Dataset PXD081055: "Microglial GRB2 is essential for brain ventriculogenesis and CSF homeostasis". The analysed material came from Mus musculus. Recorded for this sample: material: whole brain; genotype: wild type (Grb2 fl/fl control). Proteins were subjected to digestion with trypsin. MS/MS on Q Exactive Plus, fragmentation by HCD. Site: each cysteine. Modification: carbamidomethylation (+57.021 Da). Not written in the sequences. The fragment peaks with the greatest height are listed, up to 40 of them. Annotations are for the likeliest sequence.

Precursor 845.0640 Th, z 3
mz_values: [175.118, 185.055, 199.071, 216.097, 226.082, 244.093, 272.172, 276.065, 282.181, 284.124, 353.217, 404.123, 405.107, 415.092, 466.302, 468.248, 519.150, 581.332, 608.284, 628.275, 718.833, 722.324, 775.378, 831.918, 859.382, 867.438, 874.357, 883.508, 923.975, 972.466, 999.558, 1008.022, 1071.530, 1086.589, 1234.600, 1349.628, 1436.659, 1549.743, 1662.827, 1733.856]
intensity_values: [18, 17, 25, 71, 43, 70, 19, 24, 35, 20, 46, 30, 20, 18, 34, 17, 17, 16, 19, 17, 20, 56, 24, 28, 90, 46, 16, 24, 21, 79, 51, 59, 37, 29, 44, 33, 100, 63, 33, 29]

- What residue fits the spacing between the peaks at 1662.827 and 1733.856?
  Here the gap is 71.029, a match for alanine (A) with its residue mass of 71.037.

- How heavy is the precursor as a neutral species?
  2532.170 Da, which is the difference m/z − 1.00728 multiplied by 3.

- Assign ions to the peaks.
  175.118 (y1); 216.097 (a2); 226.082 (b2-H2O); 244.093 (b2); 276.065 (int CD); 282.181 (int PAL); 284.124 (int DPA); 353.217 (int PALA); 404.123 (b3); 405.107 (int ECD); 466.302 (int PALAL); 519.150 (b4); 608.284 (y5); 718.833 (y12^2); 722.324 (y6); 775.378 (y13^2); 831.918 (y14^2); 859.382 (y7); 867.438 (y15^2); 923.975 (y16^2); 972.466 (y8); 1008.022 (y18^2); 1071.530 (y9); 1234.600 (y10); 1349.628 (y11); 1436.659 (y12); 1549.743 (y13); 1662.827 (y14); 1733.856 (y15)

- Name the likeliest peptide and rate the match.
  {"NECDPALALLSDYVLHNSNTMR": "99%"}

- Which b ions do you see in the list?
  b2, b3 and b4.